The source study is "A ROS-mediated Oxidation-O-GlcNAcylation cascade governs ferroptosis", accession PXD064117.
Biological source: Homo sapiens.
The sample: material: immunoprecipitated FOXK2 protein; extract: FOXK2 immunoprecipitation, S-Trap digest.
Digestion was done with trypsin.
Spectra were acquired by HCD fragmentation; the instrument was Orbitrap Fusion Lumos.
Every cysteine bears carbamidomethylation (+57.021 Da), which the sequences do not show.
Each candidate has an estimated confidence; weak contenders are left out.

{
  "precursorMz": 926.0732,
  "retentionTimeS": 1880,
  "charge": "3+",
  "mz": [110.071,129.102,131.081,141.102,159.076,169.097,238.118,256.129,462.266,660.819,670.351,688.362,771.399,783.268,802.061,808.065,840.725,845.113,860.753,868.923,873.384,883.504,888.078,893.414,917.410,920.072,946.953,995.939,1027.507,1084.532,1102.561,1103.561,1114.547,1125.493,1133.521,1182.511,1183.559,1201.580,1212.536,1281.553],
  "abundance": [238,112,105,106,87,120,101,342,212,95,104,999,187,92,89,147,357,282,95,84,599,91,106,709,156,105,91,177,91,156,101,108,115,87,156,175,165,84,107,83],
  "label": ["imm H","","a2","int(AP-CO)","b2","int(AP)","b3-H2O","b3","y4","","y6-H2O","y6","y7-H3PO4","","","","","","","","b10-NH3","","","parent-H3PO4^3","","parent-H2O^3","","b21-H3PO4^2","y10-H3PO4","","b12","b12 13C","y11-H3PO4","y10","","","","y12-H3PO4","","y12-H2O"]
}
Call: SAPASPNHAGVLS(ph)AHSSGAQT(ph)PESLSR
Match confidence: weak, 45%
Alternatives: SAPAS(ph)PNHAGVLSAHSSGAQT(ph)PESLSR (very weak, 30%); SAPASPNHAGVLSAHS(ph)SGAQT(ph)PESLSR (very weak, 10%)
Same sequence; the site is what is uncertain.
Organism: Homo sapiens | Measured neutral mass: 2775.198 Da